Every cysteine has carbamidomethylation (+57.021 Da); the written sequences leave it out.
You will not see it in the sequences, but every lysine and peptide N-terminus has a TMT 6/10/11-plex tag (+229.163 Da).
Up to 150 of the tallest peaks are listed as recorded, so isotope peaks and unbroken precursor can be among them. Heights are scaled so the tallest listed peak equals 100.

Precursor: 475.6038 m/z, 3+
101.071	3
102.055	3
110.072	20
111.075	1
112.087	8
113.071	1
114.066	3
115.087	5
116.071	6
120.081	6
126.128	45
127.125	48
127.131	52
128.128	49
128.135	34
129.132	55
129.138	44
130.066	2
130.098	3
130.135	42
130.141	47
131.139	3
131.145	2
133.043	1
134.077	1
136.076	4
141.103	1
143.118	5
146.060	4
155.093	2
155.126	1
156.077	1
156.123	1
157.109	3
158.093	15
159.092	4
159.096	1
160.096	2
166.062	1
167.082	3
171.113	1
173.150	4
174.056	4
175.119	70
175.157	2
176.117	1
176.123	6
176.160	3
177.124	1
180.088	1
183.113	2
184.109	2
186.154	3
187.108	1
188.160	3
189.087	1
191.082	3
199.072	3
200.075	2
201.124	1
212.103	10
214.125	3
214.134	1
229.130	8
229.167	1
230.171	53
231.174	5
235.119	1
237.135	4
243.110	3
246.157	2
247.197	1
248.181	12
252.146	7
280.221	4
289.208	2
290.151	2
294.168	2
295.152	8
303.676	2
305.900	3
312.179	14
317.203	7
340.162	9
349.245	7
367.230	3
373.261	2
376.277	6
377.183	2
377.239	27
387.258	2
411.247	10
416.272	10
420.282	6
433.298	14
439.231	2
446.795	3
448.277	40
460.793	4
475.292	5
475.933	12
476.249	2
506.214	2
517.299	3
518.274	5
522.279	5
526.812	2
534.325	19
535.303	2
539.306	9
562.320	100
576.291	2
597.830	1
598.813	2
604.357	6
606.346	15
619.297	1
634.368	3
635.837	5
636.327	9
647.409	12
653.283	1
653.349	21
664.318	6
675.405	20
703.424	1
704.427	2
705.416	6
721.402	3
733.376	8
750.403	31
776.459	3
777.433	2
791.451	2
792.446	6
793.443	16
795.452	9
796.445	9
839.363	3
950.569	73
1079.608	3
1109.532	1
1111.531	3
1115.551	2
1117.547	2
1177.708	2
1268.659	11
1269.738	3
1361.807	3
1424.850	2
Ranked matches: {"FANLPNQVHR": 0.99}
PTMs: only the fixed ones
Theoretical neutral mass: 1423.7887 Da
Mass error: +0.6 ppm
Share of listed intensity explained: 69%
Protein match: Septin-2 (SEPTIN2, Q15019)
Location: 20-29
Protein's organism: Homo sapiens
Observed mass: 1423.790 Da
Termini: one end was not made by the enzyme
Order not shown by the fragments: none
Peak annotations: 101.07 imm Q, 110.07 imm H, 111.08 imm H 13C, 112.09 imm R-NH3, 120.08 imm F, 126.13 reporter, 127.13 reporter, 127.13 reporter, 128.13 reporter, 128.14 reporter, 129.13 reporter, 129.14 reporter, 130.14 reporter, 130.14 reporter, 131.14 reporter, 131.15 reporter, 157.11 y1-H2O, 158.09 y1-NH3, 159.10 y1-NH3 13C, 175.12 y1, 176.12 y1 13C, 177.12 y1 13C2, 184.11 internal-PN-CO, 212.10 internal-PN, 230.17 intact tag, 231.17 intact tag 13C, 237.14 internal-VH, 243.11 internal-NQ, 294.17 y2-H2O, 295.15 y2-NH3, 312.18 y2, 340.16 internal-PNQ, 349.25 a1, 377.24 b1, 411.25 y3, 420.28 a2, 439.23 internal-NLPN, 448.28 b2, 522.28 y4-NH3, 534.33 a3, 539.31 y4, 562.32 b3, 576.29 internal-PNQVH, 636.33 y5-NH3, 647.41 a4, 653.35 y5, 675.41 b4, 733.38 y6-NH3, 750.40 y6

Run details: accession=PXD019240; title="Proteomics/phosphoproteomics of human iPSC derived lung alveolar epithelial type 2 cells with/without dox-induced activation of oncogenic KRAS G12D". Derived from Homo sapiens. Sample details: strain: iPSC line with NKX2-1 GFP and SFTPC tdTomato reporters; material: iPSC-derived alveolar epithelial type 2 cells; genotype: doxycycline-inducible KRAS G12D in AAVS1; extract: whole proteome; tmt mix: doxycycline vs vehicle. Digested with trypsin. Data were collected on Q Exactive HF-X. Where isotope peaks gave a fragment's charge, it was converted to its singly charged m/z.